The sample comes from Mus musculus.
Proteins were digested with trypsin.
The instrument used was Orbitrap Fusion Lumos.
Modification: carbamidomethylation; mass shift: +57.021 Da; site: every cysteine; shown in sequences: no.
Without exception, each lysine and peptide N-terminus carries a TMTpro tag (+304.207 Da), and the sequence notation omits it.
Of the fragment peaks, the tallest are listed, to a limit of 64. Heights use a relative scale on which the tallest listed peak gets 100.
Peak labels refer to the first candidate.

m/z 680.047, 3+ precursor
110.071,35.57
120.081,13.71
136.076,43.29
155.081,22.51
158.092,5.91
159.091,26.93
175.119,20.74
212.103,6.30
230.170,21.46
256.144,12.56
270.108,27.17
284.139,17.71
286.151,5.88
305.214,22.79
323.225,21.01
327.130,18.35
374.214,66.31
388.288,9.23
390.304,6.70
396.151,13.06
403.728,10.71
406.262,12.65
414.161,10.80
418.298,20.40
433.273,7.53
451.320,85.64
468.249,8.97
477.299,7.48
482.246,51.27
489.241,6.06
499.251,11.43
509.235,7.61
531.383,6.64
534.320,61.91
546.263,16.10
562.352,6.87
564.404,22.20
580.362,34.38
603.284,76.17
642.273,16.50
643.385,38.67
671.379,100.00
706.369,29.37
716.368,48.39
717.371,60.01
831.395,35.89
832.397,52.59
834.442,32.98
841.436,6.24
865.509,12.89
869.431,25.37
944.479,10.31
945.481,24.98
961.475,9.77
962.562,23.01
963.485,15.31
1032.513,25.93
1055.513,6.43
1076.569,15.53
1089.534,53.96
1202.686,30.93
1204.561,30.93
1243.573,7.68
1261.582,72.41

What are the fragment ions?
y1 +K (451.320); y2 +E (580.362); y4 +WV (865.509); y5 +P (962.562); b1 +T (406.262); b2 +A (477.299); b3 +G (534.320); b4 +H (671.379); b5 +Y (834.442); b6 +E (963.485); b6²⁺ (482.246); b7 +L (1076.569); y2-H2O (562.352); b6-H2O (945.481); a4 (643.385); imm. H (110.071); imm. Y (136.076); imm. W (159.091); cleaved tag (305.214)

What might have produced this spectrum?
* TAGHYELPWVEK: confident